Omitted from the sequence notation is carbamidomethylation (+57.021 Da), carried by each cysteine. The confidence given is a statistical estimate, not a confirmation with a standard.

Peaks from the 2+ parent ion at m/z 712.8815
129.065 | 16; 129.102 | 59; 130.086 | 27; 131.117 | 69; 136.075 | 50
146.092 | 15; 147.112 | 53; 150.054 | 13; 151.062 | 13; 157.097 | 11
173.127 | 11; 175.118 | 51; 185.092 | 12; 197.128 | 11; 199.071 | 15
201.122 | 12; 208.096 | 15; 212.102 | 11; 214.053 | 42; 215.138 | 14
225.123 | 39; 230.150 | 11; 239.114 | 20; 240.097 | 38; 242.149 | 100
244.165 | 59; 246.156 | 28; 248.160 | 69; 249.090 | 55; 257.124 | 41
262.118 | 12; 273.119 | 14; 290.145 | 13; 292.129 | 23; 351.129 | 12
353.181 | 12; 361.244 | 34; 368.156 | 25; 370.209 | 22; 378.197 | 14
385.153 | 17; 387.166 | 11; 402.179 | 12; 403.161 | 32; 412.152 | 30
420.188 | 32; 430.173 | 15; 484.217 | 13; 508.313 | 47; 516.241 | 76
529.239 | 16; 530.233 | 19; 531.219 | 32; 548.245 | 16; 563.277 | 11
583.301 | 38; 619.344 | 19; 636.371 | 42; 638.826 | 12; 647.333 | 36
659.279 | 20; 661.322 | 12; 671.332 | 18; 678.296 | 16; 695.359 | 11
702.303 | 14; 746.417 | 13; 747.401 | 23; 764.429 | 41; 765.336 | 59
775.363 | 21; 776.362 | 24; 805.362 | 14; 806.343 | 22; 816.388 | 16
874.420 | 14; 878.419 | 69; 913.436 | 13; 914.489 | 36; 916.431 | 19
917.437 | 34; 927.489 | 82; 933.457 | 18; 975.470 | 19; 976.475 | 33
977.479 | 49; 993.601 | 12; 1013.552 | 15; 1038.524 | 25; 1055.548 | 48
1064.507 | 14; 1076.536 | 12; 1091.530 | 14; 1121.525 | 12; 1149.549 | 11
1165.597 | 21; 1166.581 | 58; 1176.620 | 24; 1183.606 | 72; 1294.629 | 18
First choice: LQQQYQQFLTK
Posterior probability: 99%
Lower-ranked matches: none
PTMs: none | Formula: C65H101N17O19 | Share of listed intensity explained: 42%
Peak assignments: 129.10 (y1-H2O); 130.09 (y1-NH3); 136.08 (imm Y); 147.11 (y1); 225.12 (b2-NH3); 230.15 (y2-H2O); 242.15 (b2); 248.16 (y2); 353.18 (b3-NH3); 361.24 (y3); 370.21 (b3); 420.19 (internal QQY); 508.31 (y4); 548.25 (internal QQQY); 583.30 (y9-H2O^2); 619.34 (y5-NH3); 636.37 (y5); 647.33 (y10-H2O^2); 661.32 (b5); 746.42 (y6-H2O); 747.40 (y6-NH3); 764.43 (y6); 917.44 (b7); 927.49 (y7); 1038.52 (y8-NH3); 1055.55 (y8); 1064.51 (b8); 1165.60 (y9-H2O); 1166.58 (y9-NH3); 1183.61 (y9); 1294.63 (y10-NH3)

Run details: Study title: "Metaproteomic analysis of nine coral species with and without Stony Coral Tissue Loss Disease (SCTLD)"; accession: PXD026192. Experimental condition: organism: Meandrina meandrites; material: coral nubbin (tissue with skeleton). Protease for the digest: trypsin. Data were collected on Orbitrap Fusion Lumos.